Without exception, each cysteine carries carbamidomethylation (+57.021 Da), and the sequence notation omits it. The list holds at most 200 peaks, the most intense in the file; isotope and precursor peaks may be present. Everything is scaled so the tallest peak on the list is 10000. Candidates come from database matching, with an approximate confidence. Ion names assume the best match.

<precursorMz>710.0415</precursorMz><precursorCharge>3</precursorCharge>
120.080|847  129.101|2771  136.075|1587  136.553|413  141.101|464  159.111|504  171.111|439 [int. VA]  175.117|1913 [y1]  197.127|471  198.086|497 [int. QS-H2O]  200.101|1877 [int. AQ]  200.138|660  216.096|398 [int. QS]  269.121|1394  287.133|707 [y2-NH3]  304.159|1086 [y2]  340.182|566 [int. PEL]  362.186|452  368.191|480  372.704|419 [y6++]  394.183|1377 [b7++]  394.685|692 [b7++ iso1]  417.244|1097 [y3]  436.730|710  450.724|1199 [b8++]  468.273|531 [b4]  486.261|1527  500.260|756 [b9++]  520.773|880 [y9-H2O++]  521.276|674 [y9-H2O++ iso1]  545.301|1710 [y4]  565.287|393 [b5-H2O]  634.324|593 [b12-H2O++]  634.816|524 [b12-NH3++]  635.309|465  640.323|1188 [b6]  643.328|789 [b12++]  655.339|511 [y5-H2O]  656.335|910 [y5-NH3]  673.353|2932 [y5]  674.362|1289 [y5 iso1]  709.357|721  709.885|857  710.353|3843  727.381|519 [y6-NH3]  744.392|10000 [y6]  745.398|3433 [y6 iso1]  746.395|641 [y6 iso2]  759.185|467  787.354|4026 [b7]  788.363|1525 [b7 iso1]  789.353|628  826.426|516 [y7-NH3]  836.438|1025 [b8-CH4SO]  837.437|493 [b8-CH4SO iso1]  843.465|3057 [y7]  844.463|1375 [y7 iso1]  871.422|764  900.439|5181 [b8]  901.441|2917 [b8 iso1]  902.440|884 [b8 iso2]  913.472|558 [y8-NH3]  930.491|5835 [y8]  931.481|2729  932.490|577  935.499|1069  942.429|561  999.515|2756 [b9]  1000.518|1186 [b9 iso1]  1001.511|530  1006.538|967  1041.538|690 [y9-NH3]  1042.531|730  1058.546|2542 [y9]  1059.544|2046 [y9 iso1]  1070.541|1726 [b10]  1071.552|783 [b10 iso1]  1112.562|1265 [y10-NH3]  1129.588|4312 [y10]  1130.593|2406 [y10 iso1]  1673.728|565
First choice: KPELDGM(+15.99)LVAQSVAQQLER
Assignment confidence: 0.99
Other candidates: n/a
Mods: oxidation on M7 | Monoisotopic mass: 2127.0994 Da | Intensity explained: 76% | Backbone bonds with an ion: 14 of 18 | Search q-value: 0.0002 | Order taken from the database: K1-L4, D5-G6

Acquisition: The sample was digested using trypsin. Tandem mass spectra were obtained on Orbitrap Exploris 480 by means of HCD fragmentation.